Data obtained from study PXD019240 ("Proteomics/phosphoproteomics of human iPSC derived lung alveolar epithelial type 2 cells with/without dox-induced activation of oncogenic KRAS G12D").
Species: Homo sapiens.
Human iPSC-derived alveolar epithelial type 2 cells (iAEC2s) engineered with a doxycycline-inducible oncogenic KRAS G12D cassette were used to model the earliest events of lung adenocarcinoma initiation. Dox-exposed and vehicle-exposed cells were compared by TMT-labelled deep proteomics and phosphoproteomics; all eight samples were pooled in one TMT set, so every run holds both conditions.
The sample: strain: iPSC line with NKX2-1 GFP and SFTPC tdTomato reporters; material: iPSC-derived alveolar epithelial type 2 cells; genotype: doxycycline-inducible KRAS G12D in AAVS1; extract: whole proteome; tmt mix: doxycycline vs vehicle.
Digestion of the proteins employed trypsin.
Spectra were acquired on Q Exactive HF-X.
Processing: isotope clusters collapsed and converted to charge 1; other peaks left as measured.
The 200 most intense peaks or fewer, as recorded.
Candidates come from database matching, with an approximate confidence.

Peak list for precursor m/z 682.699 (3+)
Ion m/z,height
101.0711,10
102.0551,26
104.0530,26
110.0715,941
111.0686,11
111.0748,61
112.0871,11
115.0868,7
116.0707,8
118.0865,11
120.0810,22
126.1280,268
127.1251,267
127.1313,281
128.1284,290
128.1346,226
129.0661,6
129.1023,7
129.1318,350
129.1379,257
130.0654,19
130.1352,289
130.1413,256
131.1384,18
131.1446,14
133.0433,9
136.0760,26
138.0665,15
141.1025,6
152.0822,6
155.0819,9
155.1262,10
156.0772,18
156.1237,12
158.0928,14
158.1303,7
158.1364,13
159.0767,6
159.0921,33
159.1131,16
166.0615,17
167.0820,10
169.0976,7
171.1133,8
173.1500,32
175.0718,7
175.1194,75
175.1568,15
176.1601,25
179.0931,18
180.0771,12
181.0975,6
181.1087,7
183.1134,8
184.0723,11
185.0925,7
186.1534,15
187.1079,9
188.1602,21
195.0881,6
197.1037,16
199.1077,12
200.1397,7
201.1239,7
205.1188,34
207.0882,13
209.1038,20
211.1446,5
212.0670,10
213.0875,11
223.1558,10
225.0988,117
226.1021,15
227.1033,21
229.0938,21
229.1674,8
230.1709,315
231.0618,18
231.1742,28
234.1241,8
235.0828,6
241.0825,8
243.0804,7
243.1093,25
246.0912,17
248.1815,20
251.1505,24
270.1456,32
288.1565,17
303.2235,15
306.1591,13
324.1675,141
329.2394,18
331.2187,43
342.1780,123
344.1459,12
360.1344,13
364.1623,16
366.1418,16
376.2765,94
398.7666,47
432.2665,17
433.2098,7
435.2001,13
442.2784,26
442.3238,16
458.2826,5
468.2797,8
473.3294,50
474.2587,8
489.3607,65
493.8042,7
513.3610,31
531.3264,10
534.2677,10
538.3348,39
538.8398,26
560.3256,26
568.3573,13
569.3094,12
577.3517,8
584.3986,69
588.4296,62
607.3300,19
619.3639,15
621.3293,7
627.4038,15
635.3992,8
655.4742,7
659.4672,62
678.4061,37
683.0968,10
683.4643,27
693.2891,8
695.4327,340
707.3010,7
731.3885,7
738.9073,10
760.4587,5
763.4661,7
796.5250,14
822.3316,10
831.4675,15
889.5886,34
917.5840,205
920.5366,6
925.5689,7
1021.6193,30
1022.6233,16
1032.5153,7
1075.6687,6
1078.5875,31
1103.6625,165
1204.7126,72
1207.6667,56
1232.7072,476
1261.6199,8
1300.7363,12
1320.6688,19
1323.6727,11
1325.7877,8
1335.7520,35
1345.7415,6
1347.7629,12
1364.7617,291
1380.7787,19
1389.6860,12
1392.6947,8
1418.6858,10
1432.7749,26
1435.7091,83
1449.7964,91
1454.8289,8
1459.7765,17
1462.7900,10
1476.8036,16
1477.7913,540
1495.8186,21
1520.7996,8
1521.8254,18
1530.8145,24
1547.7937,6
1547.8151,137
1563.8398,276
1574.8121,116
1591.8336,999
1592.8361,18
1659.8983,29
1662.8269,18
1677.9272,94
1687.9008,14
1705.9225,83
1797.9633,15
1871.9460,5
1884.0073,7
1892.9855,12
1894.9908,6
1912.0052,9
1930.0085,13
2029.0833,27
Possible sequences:
#1 (+229.16)-TTQK(+229.16)WEMNNIHSV (confidence 99%)
PTMs: a TMT 6/10/11-plex tag on the N-terminus and a TMT 6/10/11-plex tag on K4; Chemical formula: C84[13C]8H146N22[15N]2O26S; Monoisotopic mass: 2045.0770 Da; Explained intensity: 69%; Bonds covered: 11 of 12; Measured neutral mass: 2045.075 Da; Stretches of unproven order: M7-N8
Assignments: {"118.0865": "y1", "205.1188": "y2", "342.1780": "y3", "569.3094": "y5", "331.2187": "b1", "432.2665": "b2", "560.3256": "b3", "917.5840": "b4", "1103.6625": "b5", "1232.7072": "b6", "1477.7913": "b8", "1591.8336": "b9", "187.1079": "y2-18", "324.1675": "y3-18", "1345.7415": "b7-18", "1459.7765": "b8-18", "1574.8121": "b9-17", "1687.9008": "b10-17", "303.2235": "a1", "889.5886": "a4", "1075.6687": "a5", "1204.7126": "a6", "1449.7964": "a8", "1563.8398": "a9", "197.1037": "internal HS-28", "207.0882": "internal HS-18", "223.1558": "internal IH-28", "225.0988": "internal HS", "229.0938": "internal NN", "246.0912": "internal MN", "251.1505": "internal IH", "360.1344": "internal MNN", "101.0711": "imm(Q)", "102.0551": "imm(E)", "104.0530": "imm(M)", "110.0715": "imm(H)", "159.0921": "imm(W)", "230.1709": "tag ion", "126.1280": "reporter", "127.1251": "reporter", "127.1313": "reporter", "128.1284": "reporter", "128.1346": "reporter", "129.1318": "reporter", "129.1379": "reporter", "130.1352": "reporter", "130.1413": "reporter", "131.1384": "reporter", "131.1446": "reporter", "111.0748": "imm(H) isotope", "226.1021": "internal HS isotope", "231.1742": "tag ion isotope", "1592.8361": "b9 isotope"}